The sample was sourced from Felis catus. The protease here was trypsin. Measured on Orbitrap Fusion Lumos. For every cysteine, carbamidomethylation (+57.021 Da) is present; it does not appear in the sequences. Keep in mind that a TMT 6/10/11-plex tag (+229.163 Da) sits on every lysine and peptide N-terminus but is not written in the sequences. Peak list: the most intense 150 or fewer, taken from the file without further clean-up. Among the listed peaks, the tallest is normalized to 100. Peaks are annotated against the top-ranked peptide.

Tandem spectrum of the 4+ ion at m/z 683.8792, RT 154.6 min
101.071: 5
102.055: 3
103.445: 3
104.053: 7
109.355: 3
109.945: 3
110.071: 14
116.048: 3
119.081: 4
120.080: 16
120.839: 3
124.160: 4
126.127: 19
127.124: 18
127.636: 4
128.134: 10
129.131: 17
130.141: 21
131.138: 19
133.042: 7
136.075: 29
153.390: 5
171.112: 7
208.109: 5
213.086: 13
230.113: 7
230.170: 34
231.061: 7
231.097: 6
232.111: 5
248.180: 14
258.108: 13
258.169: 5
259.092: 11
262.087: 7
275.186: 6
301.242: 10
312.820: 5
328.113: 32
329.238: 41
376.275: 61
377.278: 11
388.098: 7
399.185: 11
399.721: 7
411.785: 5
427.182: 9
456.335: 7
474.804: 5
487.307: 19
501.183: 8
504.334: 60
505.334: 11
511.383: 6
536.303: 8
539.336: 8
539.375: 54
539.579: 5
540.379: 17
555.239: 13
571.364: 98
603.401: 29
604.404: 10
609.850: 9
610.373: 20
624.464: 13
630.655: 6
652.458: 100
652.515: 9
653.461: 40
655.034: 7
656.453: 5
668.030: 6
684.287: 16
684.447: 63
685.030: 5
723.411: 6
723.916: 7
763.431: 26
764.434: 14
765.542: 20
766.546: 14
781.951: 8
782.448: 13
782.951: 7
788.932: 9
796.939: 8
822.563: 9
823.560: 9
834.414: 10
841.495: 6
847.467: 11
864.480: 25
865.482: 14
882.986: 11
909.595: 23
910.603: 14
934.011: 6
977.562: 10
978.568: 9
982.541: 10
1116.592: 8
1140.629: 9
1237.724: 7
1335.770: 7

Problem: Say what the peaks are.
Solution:
mz,ion
376.275,y1 +K
504.334,y2 +Q
603.401,y3 +V
763.431,y4 +C
864.480,y5 +T
977.562,y6 +L
1140.629,y7 +Y
329.238,b1 +V
539.375,b3 +PL
652.458,b4 +I
765.542,b5 +L
822.563,b6 +G
909.595,b7 +S
1335.770,b11
487.307,y2-NH3
301.242,a1
511.383,a3
624.464,a4
171.112,internal LG
213.086,internal PD
230.113,internal QE-CO
231.061,internal DD
258.108,internal QE
262.087,internal TC
328.113,internal PDD
427.182,internal PDDV
555.239,internal PDDVQ
684.287,internal PDDVQE
101.071,imm Q
102.055,imm E
133.042,imm C(cam)
136.075,imm Y
230.170,tag ion
126.127,tag reporter
127.124,tag reporter
128.134,tag reporter
129.131,tag reporter
130.141,tag reporter
131.138,tag reporter
377.278,y1 iso1
505.334,y2 iso1
540.379,b3 iso1
604.404,y3 iso1
653.461,b4 iso1
764.434,y4 iso1
766.546,b5 iso1
823.560,b6 iso1
865.482,y5 iso1
910.603,b7 iso1
978.568,y6 iso1

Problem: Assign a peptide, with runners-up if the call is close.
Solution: VPLILGSPDDVQEYLTCVQK
How sure: 99%

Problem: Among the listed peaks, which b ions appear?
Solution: b1, b3, b4, b5, b6, b7 and b11.

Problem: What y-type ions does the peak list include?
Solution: y1, y2, y3, y4, y5, y6 and y7.